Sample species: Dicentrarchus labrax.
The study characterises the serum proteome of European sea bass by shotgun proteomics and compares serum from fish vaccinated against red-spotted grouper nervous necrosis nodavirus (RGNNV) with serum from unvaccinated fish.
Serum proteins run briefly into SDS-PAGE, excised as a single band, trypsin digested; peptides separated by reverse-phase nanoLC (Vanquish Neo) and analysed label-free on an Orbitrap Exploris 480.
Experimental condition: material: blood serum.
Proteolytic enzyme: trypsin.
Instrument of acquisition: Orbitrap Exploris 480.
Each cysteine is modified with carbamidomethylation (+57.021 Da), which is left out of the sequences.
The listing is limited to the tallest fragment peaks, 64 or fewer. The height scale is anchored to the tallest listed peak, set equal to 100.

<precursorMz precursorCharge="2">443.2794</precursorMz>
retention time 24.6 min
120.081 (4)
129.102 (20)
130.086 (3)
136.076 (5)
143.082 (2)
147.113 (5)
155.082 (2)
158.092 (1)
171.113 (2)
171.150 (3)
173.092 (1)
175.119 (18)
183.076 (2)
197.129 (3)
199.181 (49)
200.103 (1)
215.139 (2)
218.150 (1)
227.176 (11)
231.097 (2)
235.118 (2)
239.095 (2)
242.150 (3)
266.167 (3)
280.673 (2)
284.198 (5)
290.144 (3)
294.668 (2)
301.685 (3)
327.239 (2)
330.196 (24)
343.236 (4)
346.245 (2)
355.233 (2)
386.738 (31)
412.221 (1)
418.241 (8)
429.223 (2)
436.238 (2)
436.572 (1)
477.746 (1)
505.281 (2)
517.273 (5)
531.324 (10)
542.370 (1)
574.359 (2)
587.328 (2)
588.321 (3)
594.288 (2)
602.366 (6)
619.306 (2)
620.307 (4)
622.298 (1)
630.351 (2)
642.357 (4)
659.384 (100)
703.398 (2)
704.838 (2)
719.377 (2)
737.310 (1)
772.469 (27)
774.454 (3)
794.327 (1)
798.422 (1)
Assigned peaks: 175.119 -> y1 +R | 290.144 -> y2 +D | 418.241 -> y3 +K | 531.324 -> y4 +L | 266.167 -> y4^2 | 602.366 -> y5 +A | 301.685 -> y5^2 | 659.384 -> y6 +G | 330.196 -> y6^2 | 772.469 -> y7 +L | 386.738 -> y7^2 | 227.176 -> b2 +IL | 284.198 -> b3 +G | 355.233 -> b4 +A | 158.092 -> y1-NH3 | 642.357 -> y6-NH3 | 199.181 -> a2 | 327.239 -> a4 | 171.113 -> int(LG) | 242.150 -> int(LGA)
Putative peptide: ILGALKDR
Posterior probability: 99%
Next best: none
PTMs: none; Chemical formula: C39H72N12O11; Mass error: -0.1 ppm; Bonds covered: 7 of 7; Organism: Dicentrarchus labrax; Measured neutral mass: 884.544 Da